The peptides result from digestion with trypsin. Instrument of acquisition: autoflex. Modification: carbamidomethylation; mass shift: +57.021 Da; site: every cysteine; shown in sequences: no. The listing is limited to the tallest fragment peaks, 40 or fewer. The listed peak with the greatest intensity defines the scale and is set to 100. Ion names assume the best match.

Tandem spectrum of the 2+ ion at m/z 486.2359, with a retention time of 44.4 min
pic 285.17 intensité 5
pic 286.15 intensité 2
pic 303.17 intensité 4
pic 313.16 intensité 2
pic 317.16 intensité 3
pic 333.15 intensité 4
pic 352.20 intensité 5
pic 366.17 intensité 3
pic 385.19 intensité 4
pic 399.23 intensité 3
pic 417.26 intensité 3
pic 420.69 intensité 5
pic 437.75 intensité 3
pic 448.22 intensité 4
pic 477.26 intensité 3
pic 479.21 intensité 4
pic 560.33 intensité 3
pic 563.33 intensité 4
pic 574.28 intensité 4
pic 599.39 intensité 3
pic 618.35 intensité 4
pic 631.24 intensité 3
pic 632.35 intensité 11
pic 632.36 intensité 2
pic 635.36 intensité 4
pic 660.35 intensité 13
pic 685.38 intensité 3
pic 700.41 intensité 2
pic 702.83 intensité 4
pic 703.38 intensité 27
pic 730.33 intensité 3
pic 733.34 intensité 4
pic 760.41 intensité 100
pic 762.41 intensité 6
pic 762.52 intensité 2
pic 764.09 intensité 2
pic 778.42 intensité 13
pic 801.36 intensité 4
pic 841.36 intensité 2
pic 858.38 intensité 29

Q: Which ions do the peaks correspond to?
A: 303.17 = y2 +QR, 563.33 = y4 +FL, 730.33 = y5 +S(+79.97), 801.36 = y6 +A, 858.38 = y7 +G, 285.17 = y2-18, 286.15 = y2-17, 399.23 = y3-17, 632.35 = y5-98, 703.38 = y6-98, 352.20 = y6-98^2, 760.41 = y7-98, 841.36 = y7-17, 420.69 = y7-18^2

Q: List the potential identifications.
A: IGAS(+79.97)FLQR
Posterior probability: 0.99

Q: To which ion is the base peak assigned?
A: The peak at m/z 760.41 belongs to y7-98, i.e. the last 7 residues (GASFLQR), charge 1+ after loss of phosphoric acid.